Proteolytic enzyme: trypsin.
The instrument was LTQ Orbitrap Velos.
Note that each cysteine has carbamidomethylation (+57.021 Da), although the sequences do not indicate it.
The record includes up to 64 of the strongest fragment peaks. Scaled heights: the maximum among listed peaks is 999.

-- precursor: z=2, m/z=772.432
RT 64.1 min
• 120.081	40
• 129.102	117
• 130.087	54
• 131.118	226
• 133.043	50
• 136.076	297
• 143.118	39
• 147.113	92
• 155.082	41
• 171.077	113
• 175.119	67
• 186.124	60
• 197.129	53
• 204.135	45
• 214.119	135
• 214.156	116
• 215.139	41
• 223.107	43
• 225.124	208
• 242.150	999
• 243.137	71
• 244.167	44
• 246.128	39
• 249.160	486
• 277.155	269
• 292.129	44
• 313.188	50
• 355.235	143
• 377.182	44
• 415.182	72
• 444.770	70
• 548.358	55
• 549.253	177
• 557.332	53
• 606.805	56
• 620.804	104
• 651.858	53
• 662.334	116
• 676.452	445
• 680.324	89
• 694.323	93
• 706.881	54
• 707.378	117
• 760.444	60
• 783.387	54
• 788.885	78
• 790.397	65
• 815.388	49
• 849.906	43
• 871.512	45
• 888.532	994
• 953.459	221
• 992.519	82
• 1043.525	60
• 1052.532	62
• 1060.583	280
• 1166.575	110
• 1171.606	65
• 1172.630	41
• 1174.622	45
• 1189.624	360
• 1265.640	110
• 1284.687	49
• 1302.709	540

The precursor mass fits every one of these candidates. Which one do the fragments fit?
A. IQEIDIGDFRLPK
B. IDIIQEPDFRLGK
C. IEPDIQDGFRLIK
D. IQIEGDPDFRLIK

D (IQIEGDPDFRLIK). Counting the matched b and y ions gives 6 for A, 2 for B, 3 for C and 10 for D.

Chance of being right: 0.99
Annotation: y1 at 147.11, y5 at 676.45, y7 at 888.53, y7(2+) at 444.77, y9 at 1060.58, y10 at 1189.62, y11 at 1302.71, y11(2+) at 651.86, b2 at 242.15, b3 at 355.24, y1-H2O at 129.10, y1-NH3 at 130.09, y7-NH3 at 871.51, y10-H2O at 1171.61, y11-H2O at 1284.69, y12-H2O(2+) at 706.88, y12-NH3(2+) at 707.38, b2-NH3 at 225.12, a2 at 214.16, internal IEGD at 415.18, imm(F) at 120.08